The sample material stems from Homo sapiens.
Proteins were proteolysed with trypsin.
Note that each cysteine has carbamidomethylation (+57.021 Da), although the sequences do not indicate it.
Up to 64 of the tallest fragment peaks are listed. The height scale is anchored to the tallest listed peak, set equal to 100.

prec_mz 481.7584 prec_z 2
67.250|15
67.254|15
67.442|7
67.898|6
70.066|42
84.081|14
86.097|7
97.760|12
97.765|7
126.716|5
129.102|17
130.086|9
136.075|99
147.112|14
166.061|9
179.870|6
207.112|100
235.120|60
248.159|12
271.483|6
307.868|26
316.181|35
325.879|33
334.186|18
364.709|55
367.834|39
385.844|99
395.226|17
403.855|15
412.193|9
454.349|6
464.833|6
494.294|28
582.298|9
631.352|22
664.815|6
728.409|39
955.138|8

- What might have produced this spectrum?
  * AYPHVFTK: 99%

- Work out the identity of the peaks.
  a2+ (207.112) | imm Y (136.075) | internal PH (235.120) | y6++ (364.709) | imm P (70.066) | y6+ (728.409) | y5++ (316.181) | y4+ (494.294) | y5+ (631.352) | internal PHV (334.186) | y1-H2O+ (129.102) | y3+ (395.226) | y1+ (147.112) | imm K-NH3 (84.081) | y2+ (248.159) | y1-NH3+ (130.086) | internal PHVFT (582.298)

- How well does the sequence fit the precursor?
  By calculation the m/z is 481.7584, which means an error of +0.1 ppm.

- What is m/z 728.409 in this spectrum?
  The peak at m/z 728.409 belongs to y6+, i.e. the last 6 residues (PHVFTK), charge 1+.